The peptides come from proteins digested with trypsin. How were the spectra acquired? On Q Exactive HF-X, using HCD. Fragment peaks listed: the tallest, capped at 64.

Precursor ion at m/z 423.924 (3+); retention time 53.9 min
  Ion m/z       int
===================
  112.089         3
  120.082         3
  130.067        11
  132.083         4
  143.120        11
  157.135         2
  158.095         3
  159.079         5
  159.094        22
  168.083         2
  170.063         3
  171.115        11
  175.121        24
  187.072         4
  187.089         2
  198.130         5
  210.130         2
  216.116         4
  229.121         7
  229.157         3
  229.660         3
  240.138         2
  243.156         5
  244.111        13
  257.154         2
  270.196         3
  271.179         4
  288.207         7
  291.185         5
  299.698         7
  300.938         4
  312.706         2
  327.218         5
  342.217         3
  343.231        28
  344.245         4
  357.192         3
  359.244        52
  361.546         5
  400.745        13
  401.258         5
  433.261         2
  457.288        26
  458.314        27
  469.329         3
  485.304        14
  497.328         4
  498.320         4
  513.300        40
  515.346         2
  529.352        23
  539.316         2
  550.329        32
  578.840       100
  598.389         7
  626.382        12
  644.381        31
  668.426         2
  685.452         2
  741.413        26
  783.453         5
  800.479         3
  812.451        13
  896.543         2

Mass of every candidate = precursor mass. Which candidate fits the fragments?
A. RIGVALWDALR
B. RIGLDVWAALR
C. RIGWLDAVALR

RIGWLDAVALR (C). b and y ions matched: 6 for A, 5 for B and 14 for C.

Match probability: 99%
Peak assignments: 359.244 y3, 513.300 b4, 644.381 y6, 458.314 y4, 741.413 b6, 175.121 y1, 529.352 y5, 159.094 imm. W, 485.304 a4, 812.451 b7, 244.111 int. GW, 626.382 b5, 143.120 int. IG-CO, 171.115 int. IG, 598.389 a5, 288.207 y2, 229.121 int. LD, 159.079 int. DA-CO, 327.218 b3, 216.116 int. GW-CO, 187.072 int. DA, 271.179 y2-NH3, 229.660 y4 2+, 342.217 y3-NH3, 158.095 y1-NH3, 112.089 imm. R-NH3, 270.196 b2, 257.154 b4 2+, 539.316 b10-H2O 2+